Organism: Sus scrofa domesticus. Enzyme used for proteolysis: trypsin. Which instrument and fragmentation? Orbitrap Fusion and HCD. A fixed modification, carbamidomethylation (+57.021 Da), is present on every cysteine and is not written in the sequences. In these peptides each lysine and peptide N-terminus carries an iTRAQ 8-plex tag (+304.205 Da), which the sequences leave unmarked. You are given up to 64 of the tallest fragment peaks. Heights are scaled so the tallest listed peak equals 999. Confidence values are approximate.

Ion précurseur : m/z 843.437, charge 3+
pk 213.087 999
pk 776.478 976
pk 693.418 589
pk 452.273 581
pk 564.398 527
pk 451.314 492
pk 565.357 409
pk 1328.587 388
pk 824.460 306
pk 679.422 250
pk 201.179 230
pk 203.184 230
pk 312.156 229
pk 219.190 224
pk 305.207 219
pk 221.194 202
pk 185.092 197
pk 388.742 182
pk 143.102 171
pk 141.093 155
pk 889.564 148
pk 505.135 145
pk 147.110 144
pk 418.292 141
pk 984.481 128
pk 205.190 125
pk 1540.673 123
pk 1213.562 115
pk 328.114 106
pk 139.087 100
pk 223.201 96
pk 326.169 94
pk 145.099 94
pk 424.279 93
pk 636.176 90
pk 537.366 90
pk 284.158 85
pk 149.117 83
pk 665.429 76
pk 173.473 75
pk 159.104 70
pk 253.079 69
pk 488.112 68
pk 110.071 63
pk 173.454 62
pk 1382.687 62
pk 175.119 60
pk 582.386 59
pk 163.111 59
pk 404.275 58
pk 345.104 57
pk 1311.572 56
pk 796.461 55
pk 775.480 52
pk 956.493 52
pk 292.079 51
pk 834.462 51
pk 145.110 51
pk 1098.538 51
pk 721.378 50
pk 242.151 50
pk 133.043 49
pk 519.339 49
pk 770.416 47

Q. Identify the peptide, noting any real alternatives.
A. {"FLQMCNDDPDVLPDLK": "near certain, 99%"}

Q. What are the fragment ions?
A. 133.043 is Imm-C(cam), 185.092 is DP-CO internal, 213.087 is DP internal, 292.079 is MC internal, 312.156 is PDV internal, 326.169 is LPD internal, 328.114 is DDP internal, 345.104 is NDD internal, 388.742 is y4^2, 424.279 is a1, 451.314 is y1, 452.273 is b1, 505.135 is CNDD internal, 537.366 is a2, 564.398 is y2, 565.357 is b2, 665.429 is a3, 679.422 is y3, 693.418 is b3, 776.478 is y4, 796.461 is a4, 824.460 is b4, 889.564 is y5, 956.493 is a5, 984.481 is b5, 1098.538 is b6, 1213.562 is b7, 1311.572 is b8-NH3, 1328.587 is b8, 1540.673 is b10